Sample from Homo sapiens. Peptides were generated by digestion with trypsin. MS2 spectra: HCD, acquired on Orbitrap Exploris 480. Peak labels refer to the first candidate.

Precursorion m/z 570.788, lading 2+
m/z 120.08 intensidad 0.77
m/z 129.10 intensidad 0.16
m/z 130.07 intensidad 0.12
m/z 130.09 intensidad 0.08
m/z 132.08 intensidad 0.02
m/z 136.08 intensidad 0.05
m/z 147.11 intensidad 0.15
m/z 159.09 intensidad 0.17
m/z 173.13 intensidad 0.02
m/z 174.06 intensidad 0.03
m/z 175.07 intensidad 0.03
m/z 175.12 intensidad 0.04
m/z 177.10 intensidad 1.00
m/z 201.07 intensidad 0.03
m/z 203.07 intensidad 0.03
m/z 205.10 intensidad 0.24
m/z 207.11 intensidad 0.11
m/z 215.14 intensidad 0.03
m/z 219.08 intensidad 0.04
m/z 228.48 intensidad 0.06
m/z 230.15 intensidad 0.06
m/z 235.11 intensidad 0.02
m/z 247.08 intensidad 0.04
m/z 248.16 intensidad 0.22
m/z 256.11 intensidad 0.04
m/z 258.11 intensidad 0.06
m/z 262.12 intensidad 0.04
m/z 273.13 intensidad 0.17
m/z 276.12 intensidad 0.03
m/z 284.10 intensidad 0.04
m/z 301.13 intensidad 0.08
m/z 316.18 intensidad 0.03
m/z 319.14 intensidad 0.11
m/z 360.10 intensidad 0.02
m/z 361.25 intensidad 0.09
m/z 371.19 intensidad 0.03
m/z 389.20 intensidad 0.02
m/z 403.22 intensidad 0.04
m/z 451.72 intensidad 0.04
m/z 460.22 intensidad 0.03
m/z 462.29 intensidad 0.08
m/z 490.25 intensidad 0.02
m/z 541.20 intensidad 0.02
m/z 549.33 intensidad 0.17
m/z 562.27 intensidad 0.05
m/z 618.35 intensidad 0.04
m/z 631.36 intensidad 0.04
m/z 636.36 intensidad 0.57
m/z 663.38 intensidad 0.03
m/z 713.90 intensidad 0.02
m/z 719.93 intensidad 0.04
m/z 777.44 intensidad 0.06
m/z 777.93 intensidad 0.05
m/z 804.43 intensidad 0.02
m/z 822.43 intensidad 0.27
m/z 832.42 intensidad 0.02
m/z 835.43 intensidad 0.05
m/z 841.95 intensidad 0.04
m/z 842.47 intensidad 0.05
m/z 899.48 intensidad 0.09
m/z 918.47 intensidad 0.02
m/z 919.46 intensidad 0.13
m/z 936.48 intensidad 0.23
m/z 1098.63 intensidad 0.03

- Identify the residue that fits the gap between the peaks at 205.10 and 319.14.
  Spacing 114.04 -> asparagine (N), residue mass 114.04.

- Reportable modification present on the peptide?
  No reportable modification.

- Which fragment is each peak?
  [(120.08, "imm F"), (129.10, "y1-H2O+"), (130.09, "y1-NH3+"), (147.11, "y1+"), (159.09, "imm W"), (175.07, "int SS"), (177.10, "a2+"), (205.10, "b2+"), (215.14, "int TL"), (230.15, "y2-H2O+"), (248.16, "y2+"), (258.11, "int SST-H2O"), (262.12, "int FN"), (276.12, "int SST"), (301.13, "b3-H2O+"), (319.14, "b3+"), (361.25, "y3+"), (389.20, "int SSTL"), (403.22, "int STLT"), (462.29, "y4+"), (549.33, "y5+"), (562.27, "p-NH3++"), (618.35, "y6-H2O+"), (636.36, "y6+"), (804.43, "y7-H2O+"), (822.43, "y7+"), (918.47, "y8-H2O+"), (919.46, "y8-NH3+"), (936.48, "y8+")]

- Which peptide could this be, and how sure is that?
  - GFNWSSTLTK [99%]

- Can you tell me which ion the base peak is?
  m/z: 177.10 | Ion: a2+ | Description: the first 2 residues (GF), charge 1+, minus CO

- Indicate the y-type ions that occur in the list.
  y1, y2, y3, y4, y5, y6, y7 and y8.

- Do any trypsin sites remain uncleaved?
  No.

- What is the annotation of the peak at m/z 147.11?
  m/z 147.11 is due to y1+, that is, the last residue (K), charge 1+.